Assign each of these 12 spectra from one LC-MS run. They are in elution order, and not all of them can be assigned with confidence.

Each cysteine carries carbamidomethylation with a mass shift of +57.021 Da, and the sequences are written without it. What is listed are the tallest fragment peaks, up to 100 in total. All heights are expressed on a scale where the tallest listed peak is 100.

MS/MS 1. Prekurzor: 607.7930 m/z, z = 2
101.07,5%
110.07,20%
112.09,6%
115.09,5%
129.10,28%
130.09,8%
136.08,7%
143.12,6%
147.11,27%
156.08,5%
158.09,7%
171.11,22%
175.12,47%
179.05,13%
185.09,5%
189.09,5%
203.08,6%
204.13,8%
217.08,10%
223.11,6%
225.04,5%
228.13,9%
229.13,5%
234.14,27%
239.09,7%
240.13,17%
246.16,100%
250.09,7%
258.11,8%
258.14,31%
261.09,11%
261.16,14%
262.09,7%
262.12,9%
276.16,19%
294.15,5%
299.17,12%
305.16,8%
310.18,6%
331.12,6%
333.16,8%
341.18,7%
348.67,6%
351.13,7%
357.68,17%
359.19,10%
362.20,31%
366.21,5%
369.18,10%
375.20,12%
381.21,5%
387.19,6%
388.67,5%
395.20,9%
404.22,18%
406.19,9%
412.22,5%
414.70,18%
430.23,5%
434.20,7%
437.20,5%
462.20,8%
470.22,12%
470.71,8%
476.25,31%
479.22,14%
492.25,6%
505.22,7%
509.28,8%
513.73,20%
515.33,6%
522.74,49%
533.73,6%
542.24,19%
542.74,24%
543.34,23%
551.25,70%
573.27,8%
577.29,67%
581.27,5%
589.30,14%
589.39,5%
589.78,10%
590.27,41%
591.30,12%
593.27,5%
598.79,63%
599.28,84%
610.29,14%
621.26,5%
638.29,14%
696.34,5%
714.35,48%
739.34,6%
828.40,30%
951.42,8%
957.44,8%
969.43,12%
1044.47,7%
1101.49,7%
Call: LGSENHTTEAR, very high, 99%
Error: +2.2 ppm
Explained intensity: 64%
Backbone bonds with an ion: 10 of 10
Measured neutral mass: 1213.571 Da
What each peak is:
mz,ion
110.07,H immonium
112.09,R-NH3 immonium
143.12,a2
158.09,y1-NH3
171.11,b2
175.12,y1
189.09,SE-CO internal
217.08,SE internal
229.13,y2-NH3
240.13,b3-H2O
246.16,y2
258.14,b3
331.12,SEN internal
348.67,y6-H2O++
357.68,y6++
359.19,a4
369.18,b4-H2O
375.20,y3
387.19,b4
406.19,y7-NH3++
414.70,y7++
470.22,y8-H2O++
470.71,y8-NH3++
476.25,y4
479.22,y8++
513.73,y9-H2O++
522.74,y9++
542.24,y10-H2O++
542.74,y10-NH3++
551.25,y10++
577.29,y5
598.79,parent-H2O++
599.28,parent-NH3++
610.29,a6
621.26,b6-NH3
638.29,b6
696.34,y6-H2O
714.35,y6
739.34,b7
828.40,y7
951.42,b9-H2O
957.44,y8
969.43,b9
1044.47,y9
1101.49,y10

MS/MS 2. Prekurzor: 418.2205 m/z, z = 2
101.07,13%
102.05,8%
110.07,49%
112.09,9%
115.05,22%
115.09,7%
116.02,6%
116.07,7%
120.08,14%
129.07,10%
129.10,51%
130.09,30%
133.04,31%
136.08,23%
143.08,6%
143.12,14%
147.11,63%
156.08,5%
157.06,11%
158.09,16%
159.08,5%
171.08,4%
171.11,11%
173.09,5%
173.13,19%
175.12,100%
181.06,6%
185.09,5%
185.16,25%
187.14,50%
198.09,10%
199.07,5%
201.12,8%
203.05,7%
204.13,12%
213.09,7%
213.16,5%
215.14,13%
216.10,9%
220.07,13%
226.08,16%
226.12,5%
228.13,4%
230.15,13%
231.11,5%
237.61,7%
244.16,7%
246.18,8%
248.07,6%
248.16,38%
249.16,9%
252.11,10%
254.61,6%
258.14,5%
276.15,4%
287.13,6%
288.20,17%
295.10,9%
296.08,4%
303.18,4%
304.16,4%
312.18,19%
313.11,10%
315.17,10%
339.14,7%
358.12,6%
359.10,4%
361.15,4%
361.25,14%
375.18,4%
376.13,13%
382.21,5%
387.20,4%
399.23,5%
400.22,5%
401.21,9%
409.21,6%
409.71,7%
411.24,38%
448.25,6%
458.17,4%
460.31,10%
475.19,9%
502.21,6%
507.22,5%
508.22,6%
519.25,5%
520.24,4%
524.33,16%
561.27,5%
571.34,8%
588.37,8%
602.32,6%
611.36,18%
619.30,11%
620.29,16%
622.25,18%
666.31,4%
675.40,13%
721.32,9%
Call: CSQVITK, very high, 99%
Error: -0.6 ppm
Explained intensity: 29%
Backbone bonds with an ion: 6 of 6
Measured neutral mass: 834.426 Da
What each peak is:
mz,ion
101.07,Q immonium
129.10,y1-H2O
130.09,y1-NH3
133.04,a1
147.11,y1
220.07,a2
230.15,y2-H2O
248.07,b2
248.16,y2
315.17,SQV internal
358.12,b3-H2O
359.10,b3-NH3
361.25,y3
376.13,b3
409.21,parent-H2O++
458.17,b4-NH3
460.31,y4
475.19,b4
571.34,y5-NH3
588.37,y5
675.40,y6

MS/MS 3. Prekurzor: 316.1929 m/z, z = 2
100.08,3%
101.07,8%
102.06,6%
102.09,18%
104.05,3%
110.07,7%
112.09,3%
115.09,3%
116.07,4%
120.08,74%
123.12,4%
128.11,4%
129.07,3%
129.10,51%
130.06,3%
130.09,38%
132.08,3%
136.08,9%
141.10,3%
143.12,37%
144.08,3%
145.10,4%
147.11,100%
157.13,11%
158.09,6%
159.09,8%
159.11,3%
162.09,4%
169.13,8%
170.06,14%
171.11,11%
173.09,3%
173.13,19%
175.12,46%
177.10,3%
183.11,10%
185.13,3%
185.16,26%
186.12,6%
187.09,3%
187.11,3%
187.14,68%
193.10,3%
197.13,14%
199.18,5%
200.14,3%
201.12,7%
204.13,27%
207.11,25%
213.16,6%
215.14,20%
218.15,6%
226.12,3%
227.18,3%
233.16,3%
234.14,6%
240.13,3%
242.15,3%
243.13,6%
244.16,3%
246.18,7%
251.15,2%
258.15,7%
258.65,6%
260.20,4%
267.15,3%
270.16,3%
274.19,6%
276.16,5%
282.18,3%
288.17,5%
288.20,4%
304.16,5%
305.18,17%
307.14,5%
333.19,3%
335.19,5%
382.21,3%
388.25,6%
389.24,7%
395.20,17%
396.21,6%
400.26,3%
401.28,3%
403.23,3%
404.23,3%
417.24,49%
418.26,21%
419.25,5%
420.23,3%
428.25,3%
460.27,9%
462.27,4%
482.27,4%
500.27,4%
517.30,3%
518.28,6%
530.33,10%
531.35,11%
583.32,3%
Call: TLVGGGK, moderate, 75%; alternatively something unlisted, very low, 25%
Measured neutral mass: 630.371 Da
What each peak is:
mz,ion
129.10,y1-H2O
130.09,y1-NH3
147.11,y1
186.12,y2-H2O
187.11,y2-NH3
187.14,a2
197.13,b2-H2O
204.13,y2
215.14,b2
400.26,a5
417.24,y5
428.25,b5
530.33,y6

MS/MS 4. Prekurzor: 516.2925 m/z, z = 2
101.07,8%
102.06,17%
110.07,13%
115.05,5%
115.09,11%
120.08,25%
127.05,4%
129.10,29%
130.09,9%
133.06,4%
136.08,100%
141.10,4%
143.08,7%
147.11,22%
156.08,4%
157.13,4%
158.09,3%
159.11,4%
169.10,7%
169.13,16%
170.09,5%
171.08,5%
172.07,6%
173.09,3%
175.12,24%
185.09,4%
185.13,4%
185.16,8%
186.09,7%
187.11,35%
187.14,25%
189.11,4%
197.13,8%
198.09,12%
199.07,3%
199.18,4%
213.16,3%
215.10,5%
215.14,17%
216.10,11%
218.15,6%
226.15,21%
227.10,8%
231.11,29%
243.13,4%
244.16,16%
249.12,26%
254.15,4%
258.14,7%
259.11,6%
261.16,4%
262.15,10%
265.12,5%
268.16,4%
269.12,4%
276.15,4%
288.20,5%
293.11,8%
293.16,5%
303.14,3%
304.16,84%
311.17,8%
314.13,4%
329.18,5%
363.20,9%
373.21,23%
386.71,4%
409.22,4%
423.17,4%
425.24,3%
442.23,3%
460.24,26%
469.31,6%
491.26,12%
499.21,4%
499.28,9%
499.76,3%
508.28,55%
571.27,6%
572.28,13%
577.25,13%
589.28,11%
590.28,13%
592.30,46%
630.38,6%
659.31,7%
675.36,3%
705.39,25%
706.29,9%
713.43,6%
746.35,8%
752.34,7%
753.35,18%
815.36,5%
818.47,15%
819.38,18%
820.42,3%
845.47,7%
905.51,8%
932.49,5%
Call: VSSQAVLEAK, high, 90%
Error: +4.4 ppm
Explained intensity: 13%
Backbone bonds with an ion: 5 of 9
Measured neutral mass: 1030.570 Da
What each peak is:
mz,ion
101.07,Q immonium
102.06,E immonium
129.10,y1-H2O
130.09,y1-NH3
147.11,y1
159.11,a2
169.10,b2-H2O
187.11,b2
218.15,y2
329.18,y3-H2O
630.38,y6
845.47,y8
932.49,y9
Probable second peptide in the scan: EFYESPEK (2+), giving y2 276.15, y3 373.21, y4 460.24, y5 589.28, y6 752.34

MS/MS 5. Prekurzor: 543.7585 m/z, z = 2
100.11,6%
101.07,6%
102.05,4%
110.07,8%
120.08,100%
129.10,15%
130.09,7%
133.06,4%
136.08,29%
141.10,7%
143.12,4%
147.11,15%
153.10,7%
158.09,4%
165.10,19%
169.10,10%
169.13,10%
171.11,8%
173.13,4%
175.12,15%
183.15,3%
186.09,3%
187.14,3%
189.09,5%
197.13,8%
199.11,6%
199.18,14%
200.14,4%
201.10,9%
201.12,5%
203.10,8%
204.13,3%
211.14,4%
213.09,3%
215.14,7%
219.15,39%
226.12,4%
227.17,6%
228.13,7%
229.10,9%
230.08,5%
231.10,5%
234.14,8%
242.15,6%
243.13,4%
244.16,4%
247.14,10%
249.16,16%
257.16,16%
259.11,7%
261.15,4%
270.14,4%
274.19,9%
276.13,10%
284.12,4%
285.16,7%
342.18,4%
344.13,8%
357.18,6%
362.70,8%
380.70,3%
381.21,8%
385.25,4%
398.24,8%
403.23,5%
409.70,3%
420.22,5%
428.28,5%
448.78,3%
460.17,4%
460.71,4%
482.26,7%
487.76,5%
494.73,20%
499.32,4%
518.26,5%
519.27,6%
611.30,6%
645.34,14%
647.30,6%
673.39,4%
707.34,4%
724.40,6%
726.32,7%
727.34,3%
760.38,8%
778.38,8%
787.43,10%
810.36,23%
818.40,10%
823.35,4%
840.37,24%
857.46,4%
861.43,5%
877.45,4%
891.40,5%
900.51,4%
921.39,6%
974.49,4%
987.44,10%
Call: VFNDETFSK, very high, 99%
Error: -0.5 ppm
Explained intensity: 32%
Backbone bonds with an ion: 8 of 8
Measured neutral mass: 1085.502 Da
What each peak is:
mz,ion
102.05,E immonium
120.08,F immonium
129.10,y1-H2O
130.09,y1-NH3
147.11,y1
219.15,a2
234.14,y2
247.14,b2
381.21,y3
460.17,NDET internal
482.26,y4
611.30,y5
726.32,y6
823.35,y7-NH3
840.37,y7
987.44,y8

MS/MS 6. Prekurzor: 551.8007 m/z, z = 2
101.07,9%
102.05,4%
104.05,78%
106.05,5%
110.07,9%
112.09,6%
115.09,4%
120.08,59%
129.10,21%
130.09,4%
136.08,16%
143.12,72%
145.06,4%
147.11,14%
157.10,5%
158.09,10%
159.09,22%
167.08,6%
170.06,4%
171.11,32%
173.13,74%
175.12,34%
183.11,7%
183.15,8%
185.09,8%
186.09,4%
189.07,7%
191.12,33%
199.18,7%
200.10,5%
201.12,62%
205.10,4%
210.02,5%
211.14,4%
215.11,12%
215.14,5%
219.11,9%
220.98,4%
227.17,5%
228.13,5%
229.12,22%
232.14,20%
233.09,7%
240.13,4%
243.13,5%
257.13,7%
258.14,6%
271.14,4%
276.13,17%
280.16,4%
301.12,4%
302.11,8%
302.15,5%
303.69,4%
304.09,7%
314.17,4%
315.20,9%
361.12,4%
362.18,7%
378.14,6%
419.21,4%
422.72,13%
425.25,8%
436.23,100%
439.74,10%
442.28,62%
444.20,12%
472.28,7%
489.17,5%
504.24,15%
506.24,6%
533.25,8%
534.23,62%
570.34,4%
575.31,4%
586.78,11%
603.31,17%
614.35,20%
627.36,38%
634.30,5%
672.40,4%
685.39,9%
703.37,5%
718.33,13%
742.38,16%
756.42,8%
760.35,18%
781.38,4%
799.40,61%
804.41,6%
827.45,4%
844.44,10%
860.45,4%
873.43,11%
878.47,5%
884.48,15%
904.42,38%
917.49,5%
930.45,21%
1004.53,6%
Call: AFGAAAPEIQK, high, 90%
Error: +4.5 ppm
Explained intensity: 15%
Backbone bonds with an ion: 6 of 10
Measured neutral mass: 1101.587 Da
What each peak is:
mz,ion
101.07,Q immonium
102.05,E immonium
120.08,F immonium
129.10,y1-H2O
130.09,y1-NH3
147.11,y1
191.12,a2
219.11,b2
258.14,y2-NH3
276.13,b3
614.35,y5
685.39,y6
756.42,y7
827.45,y8
884.48,y9

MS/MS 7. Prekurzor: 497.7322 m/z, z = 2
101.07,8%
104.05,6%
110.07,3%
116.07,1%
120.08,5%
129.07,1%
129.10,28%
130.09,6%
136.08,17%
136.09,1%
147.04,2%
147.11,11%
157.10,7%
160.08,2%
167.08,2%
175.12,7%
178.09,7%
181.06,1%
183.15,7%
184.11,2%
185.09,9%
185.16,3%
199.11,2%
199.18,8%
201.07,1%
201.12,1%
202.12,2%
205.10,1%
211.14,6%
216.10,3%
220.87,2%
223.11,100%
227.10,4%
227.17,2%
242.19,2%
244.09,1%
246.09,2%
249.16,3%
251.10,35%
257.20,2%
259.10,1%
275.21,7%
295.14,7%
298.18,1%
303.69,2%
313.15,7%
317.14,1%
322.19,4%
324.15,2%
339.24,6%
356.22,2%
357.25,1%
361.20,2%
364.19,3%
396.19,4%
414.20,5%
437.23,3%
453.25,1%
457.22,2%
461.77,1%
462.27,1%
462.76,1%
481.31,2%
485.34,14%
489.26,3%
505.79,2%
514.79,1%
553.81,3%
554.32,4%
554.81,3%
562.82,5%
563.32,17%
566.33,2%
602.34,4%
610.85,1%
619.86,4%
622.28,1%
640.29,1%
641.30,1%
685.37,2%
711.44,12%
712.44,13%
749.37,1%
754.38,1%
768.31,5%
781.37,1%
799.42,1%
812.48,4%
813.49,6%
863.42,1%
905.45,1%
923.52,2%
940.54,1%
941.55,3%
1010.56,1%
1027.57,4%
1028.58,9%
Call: MNM[Oxidation]IQWR, high, 90%
Error: -2.6 ppm
Explained intensity: 7%
Backbone bonds with an ion: 6 of 6
Measured neutral mass: 993.450 Da
What each peak is:
mz,ion
101.07,Q immonium
104.05,M immonium
175.12,y1
246.09,b2
361.20,y2
489.26,y3
602.34,y4
749.37,y5
799.42,y6-CH4SO
863.42,y6
Probable second peptide in the scan: SYLPSQTPEPLKK (3+), giving y1 147.11, b2 251.10, y2 275.21, b3 364.19, y4 485.34, y6 711.44, y7 812.48, y8 940.54, y9 1027.57

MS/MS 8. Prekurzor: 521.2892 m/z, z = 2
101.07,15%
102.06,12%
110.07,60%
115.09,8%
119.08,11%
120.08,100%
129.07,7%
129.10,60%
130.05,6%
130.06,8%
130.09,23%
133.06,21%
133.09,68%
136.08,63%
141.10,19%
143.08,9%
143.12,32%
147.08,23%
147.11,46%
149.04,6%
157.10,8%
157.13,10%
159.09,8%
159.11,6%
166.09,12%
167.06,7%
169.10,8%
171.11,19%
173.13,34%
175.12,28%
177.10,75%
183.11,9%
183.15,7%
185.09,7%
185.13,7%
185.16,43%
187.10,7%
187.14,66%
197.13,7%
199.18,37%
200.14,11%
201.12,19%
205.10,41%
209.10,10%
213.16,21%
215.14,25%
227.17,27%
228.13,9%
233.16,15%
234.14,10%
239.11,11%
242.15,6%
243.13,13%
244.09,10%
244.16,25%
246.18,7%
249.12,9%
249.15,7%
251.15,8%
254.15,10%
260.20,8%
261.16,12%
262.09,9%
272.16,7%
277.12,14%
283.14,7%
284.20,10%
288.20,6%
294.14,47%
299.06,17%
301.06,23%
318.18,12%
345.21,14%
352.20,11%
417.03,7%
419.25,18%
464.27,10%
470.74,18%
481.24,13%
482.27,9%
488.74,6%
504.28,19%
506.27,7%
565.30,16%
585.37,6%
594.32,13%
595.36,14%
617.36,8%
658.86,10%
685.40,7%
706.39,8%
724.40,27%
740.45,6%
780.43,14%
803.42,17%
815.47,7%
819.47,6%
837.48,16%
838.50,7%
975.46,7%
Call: GFLEIHTPK, very high, 99%
Error: -1.6 ppm
Explained intensity: 34%
Backbone bonds with an ion: 7 of 8
Measured neutral mass: 1040.564 Da
What each peak is:
mz,ion
102.06,E immonium
110.07,H immonium
120.08,F immonium
129.10,y1-H2O
130.09,y1-NH3
147.11,y1
177.10,a2
205.10,b2
244.16,y2
318.18,b3
345.21,y3
352.20,IHT internal
419.25,y7++
464.27,y4-H2O
481.24,EIHT internal
482.27,y4
595.36,y5
706.39,y6-H2O
724.40,y6
819.47,y7-H2O
837.48,y7

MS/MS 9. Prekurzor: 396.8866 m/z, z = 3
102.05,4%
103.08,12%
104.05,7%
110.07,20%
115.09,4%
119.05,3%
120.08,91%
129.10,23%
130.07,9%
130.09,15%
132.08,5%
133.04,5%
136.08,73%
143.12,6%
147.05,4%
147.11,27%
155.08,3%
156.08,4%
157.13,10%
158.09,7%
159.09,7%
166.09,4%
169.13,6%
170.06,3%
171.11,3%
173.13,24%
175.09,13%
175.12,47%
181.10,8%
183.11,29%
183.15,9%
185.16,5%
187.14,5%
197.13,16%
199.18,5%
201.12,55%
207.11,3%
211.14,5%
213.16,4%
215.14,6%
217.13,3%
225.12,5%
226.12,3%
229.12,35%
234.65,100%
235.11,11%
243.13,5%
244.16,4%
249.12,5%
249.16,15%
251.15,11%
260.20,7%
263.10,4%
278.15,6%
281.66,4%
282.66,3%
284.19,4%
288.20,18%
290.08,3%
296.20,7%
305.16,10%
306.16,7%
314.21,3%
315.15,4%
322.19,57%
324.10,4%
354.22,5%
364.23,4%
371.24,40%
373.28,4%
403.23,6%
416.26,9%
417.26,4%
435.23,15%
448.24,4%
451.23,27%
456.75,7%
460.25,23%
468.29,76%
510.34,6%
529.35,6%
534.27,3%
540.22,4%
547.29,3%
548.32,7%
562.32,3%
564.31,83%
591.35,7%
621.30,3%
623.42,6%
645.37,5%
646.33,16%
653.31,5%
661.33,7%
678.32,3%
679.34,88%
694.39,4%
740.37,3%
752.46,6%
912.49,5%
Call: LYCEIHLLK, high, 90%
Error: +0.6 ppm
Explained intensity: 16%
Backbone bonds with an ion: 7 of 8
Measured neutral mass: 1187.638 Da
What each peak is:
mz,ion
102.05,E immonium
110.07,H immonium
129.10,y1-H2O
130.09,y1-NH3
133.04,C(cam) immonium
136.08,Y immonium
147.11,y1
187.14,y3++
249.16,a2
260.20,y2
373.28,y3
448.24,y7-NH3++
456.75,y7++
510.34,y4
623.42,y5
752.46,y6
912.49,y7

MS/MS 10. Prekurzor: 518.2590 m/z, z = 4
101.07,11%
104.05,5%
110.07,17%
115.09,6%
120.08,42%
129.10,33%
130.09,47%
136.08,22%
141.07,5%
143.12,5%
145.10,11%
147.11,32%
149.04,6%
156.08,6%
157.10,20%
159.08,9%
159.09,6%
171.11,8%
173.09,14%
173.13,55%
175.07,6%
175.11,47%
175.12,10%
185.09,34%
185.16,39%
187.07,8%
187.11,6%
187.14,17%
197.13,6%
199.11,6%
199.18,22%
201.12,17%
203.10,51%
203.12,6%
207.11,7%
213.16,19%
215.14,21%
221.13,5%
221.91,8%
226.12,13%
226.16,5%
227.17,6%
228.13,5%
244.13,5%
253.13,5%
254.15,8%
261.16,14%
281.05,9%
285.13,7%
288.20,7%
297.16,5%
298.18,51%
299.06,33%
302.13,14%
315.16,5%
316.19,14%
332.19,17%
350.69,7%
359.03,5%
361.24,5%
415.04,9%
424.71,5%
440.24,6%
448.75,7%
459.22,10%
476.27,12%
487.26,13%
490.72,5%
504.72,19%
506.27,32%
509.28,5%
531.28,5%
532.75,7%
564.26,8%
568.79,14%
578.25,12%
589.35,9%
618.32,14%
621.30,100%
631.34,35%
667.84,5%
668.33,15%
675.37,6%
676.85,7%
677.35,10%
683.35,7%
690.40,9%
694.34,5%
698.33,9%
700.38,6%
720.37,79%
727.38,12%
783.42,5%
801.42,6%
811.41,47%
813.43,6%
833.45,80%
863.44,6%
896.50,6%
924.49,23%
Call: TGSHNTHLCFPQTLDTIK, high, 90%
Error: +3.3 ppm
Explained intensity: 17%
Backbone bonds with an ion: 9 of 17
Measured neutral mass: 2069.007 Da
What each peak is:
mz,ion
101.07,Q immonium
110.07,H immonium
120.08,F immonium
129.10,y1-H2O
130.09,y1-NH3
141.07,b2-H2O
147.11,y1
159.08,b2
361.24,y3
424.71,b8++
476.27,y4
504.72,b9++
578.25,b10++
589.35,y5
690.40,y6
Probable second peptide in the scan: TTLVDSMLR (2+), giving y1 175.12, b2 203.10, y2 288.20, b3 316.19, y4 506.27, y5 621.30, y6 720.37, y7 833.45

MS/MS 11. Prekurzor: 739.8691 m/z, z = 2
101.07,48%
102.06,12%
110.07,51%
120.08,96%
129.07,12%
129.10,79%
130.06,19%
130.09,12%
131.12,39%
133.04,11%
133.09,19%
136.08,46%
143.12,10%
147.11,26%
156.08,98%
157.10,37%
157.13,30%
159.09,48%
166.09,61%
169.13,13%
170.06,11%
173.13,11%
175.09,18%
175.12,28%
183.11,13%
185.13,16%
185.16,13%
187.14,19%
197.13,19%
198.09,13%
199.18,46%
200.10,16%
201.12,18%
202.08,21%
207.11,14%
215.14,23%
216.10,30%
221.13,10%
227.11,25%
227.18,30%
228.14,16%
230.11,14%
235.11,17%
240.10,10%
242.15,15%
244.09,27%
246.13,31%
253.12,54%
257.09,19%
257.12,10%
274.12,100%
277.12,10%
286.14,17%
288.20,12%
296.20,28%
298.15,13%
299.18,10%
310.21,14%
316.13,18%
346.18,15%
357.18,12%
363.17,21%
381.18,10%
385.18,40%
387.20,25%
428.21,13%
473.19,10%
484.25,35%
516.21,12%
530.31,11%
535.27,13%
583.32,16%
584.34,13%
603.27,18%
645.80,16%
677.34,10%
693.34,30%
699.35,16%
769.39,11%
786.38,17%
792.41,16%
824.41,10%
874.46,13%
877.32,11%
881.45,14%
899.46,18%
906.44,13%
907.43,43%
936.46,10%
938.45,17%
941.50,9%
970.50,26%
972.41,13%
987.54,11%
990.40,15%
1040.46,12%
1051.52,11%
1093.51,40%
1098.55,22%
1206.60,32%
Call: ALNELNFM[Oxidation]ALNGR, high, 90%
Error: -7.5 ppm
Explained intensity: 13%
Backbone bonds with an ion: 9 of 12
Measured neutral mass: 1477.724 Da
What each peak is:
mz,ion
102.06,E immonium
120.08,F immonium
157.13,a2
175.12,y1
185.13,b2
299.18,b3
346.18,y3
428.21,b4
530.31,y5
677.34,y6
824.41,y7
874.46,y8-CH4SO
938.45,y8
1051.52,y9

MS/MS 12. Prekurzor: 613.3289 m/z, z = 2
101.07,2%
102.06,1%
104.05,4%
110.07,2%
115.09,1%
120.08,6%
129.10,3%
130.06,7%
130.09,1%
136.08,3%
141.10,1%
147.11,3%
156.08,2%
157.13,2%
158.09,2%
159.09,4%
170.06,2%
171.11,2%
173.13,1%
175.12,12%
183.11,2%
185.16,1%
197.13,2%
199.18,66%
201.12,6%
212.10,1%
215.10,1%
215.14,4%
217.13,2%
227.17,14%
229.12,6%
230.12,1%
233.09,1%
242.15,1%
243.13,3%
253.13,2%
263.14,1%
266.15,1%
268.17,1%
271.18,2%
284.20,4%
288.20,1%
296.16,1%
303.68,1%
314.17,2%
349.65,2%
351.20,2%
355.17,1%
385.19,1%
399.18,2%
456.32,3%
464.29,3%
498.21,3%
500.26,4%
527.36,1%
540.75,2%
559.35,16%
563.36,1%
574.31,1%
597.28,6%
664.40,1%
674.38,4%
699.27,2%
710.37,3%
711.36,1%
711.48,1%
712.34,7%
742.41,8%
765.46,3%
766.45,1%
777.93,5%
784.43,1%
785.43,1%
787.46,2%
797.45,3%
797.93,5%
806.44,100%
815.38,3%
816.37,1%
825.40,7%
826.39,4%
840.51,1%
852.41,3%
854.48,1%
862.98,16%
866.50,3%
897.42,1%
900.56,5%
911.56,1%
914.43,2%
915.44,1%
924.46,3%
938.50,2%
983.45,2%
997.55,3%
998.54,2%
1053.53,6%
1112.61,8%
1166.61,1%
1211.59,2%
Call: IDMTTTVLGFK, high, 90%
Error: +0.7 ppm
Explained intensity: 8%
Backbone bonds with an ion: 7 of 10
Measured neutral mass: 1224.643 Da
What each peak is:
mz,ion
104.05,M immonium
120.08,F immonium
129.10,y1-H2O
130.09,y1-NH3
147.11,y1
201.12,a2
229.12,b2
351.20,y3
464.29,y4
563.36,y5
664.40,y6
866.50,y8

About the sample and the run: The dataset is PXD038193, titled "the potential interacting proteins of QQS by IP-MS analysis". Species of origin: Arabidopsis thaliana. The sample: material: anthers; time: flower stage 12-15; genotype: wild type; extract: anti-FLAG immunoprecipitation. Digestion enzyme: trypsin. Instrument: LTQ (fragmentation by HCD).